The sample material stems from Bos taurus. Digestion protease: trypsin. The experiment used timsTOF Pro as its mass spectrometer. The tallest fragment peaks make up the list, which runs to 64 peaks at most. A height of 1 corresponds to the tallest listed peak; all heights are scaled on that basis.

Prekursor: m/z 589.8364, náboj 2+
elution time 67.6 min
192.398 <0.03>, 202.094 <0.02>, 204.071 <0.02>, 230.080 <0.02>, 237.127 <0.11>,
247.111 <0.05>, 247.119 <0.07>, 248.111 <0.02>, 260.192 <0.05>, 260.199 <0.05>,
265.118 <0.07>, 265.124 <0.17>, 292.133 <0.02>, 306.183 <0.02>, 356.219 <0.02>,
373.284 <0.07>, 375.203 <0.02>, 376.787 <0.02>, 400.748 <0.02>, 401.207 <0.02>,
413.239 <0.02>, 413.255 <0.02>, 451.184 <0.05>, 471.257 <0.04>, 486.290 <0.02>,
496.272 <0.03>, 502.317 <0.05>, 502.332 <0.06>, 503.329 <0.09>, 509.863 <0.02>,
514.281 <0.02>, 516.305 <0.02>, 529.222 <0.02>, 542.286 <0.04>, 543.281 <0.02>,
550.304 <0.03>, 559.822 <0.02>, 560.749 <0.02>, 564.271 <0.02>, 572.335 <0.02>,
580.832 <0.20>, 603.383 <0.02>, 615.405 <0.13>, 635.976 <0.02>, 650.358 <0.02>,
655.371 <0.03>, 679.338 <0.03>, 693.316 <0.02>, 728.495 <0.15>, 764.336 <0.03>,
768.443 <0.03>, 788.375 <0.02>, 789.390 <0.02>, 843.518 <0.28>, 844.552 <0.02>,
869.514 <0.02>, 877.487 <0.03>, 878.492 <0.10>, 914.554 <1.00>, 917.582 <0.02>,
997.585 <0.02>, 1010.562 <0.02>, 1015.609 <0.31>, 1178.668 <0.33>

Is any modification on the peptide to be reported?
None to report.

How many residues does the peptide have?
10 residues.

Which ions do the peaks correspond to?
{"a2": 237.127, "b2-18": 247.111, "y2": 260.199, "b2": 265.118, "internal-LLE": 356.219, "y3": 373.284, "internal-TADL": 401.207, "internal-ADLL": 413.239, "y7-18(2+)": 413.255, "b4": 451.184, "y4": 502.317, "b5": 564.271, "precursor-18(2+)": 580.832, "y5": 615.405, "y6": 728.495, "b7-18": 788.375, "y7": 843.518, "y8": 914.554, "y9-18": 997.585, "y9": 1015.609, "precursor": 1178.668}

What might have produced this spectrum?
YTADLLEILK
Confidence in the match: confident

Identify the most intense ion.
The peak at m/z 914.554 belongs to y8, i.e. the last 8 residues (ADLLEILK), charge 1+.

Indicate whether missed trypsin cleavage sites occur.
No missed cleavages.

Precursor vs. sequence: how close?
m/z calculated: 589.8370. Resulting error: -1.0 ppm.